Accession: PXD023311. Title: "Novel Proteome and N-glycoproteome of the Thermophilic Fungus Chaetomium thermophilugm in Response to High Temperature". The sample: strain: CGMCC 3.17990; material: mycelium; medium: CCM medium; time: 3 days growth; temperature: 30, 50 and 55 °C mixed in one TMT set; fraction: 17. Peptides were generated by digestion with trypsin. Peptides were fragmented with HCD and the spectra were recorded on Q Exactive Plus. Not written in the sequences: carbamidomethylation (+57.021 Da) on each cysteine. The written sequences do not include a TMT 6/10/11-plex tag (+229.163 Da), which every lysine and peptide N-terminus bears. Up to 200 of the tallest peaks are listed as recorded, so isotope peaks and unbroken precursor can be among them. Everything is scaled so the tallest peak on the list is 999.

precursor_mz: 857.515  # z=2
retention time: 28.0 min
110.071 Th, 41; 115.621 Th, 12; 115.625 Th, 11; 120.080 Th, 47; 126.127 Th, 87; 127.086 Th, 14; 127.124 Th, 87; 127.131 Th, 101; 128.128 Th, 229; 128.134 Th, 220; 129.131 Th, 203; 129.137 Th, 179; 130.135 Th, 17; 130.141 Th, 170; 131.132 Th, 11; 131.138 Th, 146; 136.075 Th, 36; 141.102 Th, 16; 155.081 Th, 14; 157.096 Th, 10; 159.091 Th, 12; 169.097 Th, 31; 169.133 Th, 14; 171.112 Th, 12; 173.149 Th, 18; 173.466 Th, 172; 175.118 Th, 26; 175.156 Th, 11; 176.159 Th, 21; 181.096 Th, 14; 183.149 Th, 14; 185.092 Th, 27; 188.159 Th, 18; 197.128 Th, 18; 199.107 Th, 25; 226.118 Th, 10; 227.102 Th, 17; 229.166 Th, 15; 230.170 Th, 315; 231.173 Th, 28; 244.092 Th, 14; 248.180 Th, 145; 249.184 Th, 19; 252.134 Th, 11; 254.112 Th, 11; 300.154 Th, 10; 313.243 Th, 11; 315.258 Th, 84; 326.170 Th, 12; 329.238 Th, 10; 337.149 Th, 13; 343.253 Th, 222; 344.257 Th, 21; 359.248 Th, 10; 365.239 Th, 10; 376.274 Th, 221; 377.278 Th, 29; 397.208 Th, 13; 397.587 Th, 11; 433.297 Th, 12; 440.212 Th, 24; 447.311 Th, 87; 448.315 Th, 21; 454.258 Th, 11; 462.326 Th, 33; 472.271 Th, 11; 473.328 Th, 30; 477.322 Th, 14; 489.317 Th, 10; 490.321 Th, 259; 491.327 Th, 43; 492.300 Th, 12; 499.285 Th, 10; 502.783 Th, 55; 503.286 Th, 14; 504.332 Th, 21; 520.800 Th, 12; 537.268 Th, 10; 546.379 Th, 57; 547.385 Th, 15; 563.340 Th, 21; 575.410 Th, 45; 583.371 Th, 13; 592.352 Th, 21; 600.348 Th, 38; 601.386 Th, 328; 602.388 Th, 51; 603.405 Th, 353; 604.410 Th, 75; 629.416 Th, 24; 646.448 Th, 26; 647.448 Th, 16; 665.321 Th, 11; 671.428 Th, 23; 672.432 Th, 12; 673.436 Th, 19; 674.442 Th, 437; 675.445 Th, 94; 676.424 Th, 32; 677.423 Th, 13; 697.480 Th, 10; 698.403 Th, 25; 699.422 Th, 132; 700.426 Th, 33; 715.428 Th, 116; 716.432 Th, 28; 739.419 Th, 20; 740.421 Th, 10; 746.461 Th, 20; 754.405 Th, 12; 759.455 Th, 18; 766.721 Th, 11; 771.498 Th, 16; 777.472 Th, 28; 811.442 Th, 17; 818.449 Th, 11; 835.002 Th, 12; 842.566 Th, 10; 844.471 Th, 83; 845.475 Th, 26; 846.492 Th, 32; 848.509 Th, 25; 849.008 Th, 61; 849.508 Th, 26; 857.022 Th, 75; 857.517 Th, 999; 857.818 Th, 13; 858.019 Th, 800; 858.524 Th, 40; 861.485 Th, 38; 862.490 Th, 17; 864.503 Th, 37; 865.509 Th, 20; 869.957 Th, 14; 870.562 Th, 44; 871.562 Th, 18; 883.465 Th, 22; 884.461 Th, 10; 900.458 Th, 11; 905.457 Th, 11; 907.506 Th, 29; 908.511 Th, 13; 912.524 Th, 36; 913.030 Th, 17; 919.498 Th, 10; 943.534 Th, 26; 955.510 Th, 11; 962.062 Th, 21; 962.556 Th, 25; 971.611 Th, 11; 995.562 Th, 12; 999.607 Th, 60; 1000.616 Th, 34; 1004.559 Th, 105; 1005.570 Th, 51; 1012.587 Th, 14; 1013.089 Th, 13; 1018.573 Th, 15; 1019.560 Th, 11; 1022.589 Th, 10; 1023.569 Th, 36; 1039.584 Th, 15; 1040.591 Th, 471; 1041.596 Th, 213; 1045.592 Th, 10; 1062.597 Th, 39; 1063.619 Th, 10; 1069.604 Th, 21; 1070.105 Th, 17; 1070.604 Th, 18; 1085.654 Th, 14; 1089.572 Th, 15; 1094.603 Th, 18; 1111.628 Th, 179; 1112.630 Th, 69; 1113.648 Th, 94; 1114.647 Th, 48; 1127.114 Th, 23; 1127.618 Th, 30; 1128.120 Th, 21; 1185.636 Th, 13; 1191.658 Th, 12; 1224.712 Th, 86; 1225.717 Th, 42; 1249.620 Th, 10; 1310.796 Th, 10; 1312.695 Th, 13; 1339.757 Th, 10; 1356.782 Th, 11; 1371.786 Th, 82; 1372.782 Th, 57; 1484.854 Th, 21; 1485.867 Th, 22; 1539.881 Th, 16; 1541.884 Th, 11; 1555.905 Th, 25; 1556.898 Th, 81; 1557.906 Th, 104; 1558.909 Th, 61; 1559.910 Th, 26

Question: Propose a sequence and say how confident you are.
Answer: LFLAPVENPQK 99%

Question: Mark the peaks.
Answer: y1 = 376.274, y2 = 504.332, y3 = 601.386, y4 = 715.428, y5 = 844.471, y6 = 943.534, y6++ = 472.271, y7 = 1040.591, y7++ = 520.800, y8 = 1111.628, y9 = 1224.712, y10 = 1371.786, b1 = 343.253, b2 = 490.321, b3 = 603.405, b4 = 674.442, b5 = 771.498, b6 = 870.562, b7 = 999.607, b8 = 1113.648, y1-NH3 = 359.248, y3-H2O = 583.371, y4-NH3 = 698.403, y7-H2O = 1022.589, y7-NH3 = 1023.569, y8-NH3 = 1094.603, a1 = 315.258, a2 = 462.326, a3 = 575.410, a4 = 646.448, a6 = 842.566, a7 = 971.611, a8 = 1085.654, precursor-H2O++ = 848.509, precursor-NH3++ = 849.008, precursor++ = 857.517, int(AP-CO) = 141.102, int(AP) = 169.097, int(PV-CO) = 169.133, int(PV) = 197.128, int(PQ) = 226.118, int(EN) = 244.092, int(PVE) = 326.170, int(APVE) = 397.208, int(PVEN) = 440.212, int(PVENP) = 537.268, int(PVENPQ) = 665.321, immonium F = 120.080, cleaved tag = 230.170, tag reporter = 126.127, tag reporter = 127.124, tag reporter = 127.131, tag reporter = 128.128, tag reporter = 128.134, tag reporter = 129.131, tag reporter = 129.137, tag reporter = 130.135, tag reporter = 130.141, tag reporter = 131.132, tag reporter = 131.138, cleaved tag M+1 = 231.173, b1 M+1 = 344.257, y1 M+1 = 377.278, b2 M+1 = 491.327, y3 M+1 = 602.388, b3 M+1 = 604.410, a4 M+1 = 647.448, b4 M+1 = 675.445, y4 M+1 = 716.432, y5 M+1 = 845.475, precursor-NH3++ M+1 = 849.508, precursor++ M+1 = 858.019, precursor++ M+2 = 858.524, b6 M+1 = 871.562, b7 M+1 = 1000.616, y7 M+1 = 1041.596, y8 M+1 = 1112.630, b8 M+1 = 1114.647, y9 M+1 = 1225.717, y10 M+1 = 1372.782

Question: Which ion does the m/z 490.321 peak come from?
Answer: Ion b2 is the peak at m/z 490.321: the first 2 residues (LF), charge 1+.

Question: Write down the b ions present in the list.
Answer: b1, b2, b3, b4, b5, b6, b7 and b8.

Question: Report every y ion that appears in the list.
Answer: y1, y2, y3, y4, y5, y6, y7, y8, y9 and y10.

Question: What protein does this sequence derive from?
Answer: Methyltransferase-like protein (CTHT_0018290, G0S2S3, Chaetomium thermophilum), residues 122 to 132.